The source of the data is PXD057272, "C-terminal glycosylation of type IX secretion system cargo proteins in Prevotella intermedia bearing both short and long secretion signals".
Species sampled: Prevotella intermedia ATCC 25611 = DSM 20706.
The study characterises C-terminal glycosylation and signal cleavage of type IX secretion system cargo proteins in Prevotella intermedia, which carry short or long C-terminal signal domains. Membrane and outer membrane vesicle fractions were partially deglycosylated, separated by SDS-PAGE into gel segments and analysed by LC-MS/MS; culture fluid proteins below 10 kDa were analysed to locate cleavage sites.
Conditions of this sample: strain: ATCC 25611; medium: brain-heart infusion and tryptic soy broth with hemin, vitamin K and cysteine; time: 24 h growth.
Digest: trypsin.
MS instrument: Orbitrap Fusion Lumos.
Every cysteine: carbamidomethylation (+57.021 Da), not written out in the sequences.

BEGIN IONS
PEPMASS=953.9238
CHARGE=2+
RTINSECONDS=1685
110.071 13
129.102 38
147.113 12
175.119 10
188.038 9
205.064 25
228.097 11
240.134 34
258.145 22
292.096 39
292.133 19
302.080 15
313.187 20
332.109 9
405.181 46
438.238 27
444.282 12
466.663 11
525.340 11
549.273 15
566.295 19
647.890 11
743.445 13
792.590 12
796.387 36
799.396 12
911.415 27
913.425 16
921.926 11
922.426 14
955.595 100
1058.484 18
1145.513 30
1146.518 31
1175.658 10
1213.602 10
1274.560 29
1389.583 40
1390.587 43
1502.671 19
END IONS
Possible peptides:
* ISGM[Oxidation]IDESFDTEQM[Dioxidation]KK: moderate, 80%
Observed mass: 1905.833 Da
Peak labels: 129.102 (y1-H2O), 147.113 (y1), 205.064 (GM[Oxidation] internal), 240.134 (b3-H2O), 258.145 (b3), 292.096 (QM[Dioxidation] internal), 292.133 (M[Dioxidation]K internal), 332.109 (DES internal), 405.181 (b4), 438.238 (y3), 549.273 (y4-NH3), 566.295 (y4), 796.387 (y6), 911.415 (y7), 921.926 (precursor-CH4SO++), 922.426 (precursor-CH4SO++ isotope), 1058.484 (y8), 1145.513 (y9), 1146.518 (y9 isotope), 1274.560 (y10), 1389.583 (y11), 1390.587 (y11 isotope), 1502.671 (y12)